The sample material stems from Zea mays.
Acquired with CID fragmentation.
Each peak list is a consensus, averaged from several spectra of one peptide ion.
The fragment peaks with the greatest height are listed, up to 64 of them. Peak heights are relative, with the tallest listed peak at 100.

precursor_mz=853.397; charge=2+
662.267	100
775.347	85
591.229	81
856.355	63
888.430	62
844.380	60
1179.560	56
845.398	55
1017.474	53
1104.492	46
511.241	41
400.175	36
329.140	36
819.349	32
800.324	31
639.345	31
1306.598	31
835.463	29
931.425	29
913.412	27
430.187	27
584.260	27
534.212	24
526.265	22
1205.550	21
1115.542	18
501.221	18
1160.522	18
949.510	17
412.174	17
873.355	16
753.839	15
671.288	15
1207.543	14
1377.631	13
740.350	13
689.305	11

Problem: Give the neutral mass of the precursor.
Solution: 1704.779 Da, found by subtracting 1.00728 from the m/z and multiplying the difference by 2.

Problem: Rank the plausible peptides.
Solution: AQEATTSEILAGEDDR - 99%

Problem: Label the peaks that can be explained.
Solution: 662.267 y6, 775.347 y7, 591.229 y5, 888.430 y8, 844.380 prec-H2O²⁺, 1017.474 y9, 1104.492 y10, 400.175 b4, 329.140 b3, 800.324 b8-H2O, 1306.598 y12, 931.425 b9, 913.412 b9-H2O, 430.187 internal-QEAT, 584.260 b6-H2O, 534.212 y4, 1205.550 y11, 1115.542 b11, 501.221 b5, 753.839 y14²⁺, 671.288 b7-H2O, 1377.631 y13, 689.305 b7

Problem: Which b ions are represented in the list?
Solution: b3, b4, b5, b7, b9 and b11.

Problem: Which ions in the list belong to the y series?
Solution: y4, y5, y6, y7, y8, y9, y10, y11, y12, y13 and y14.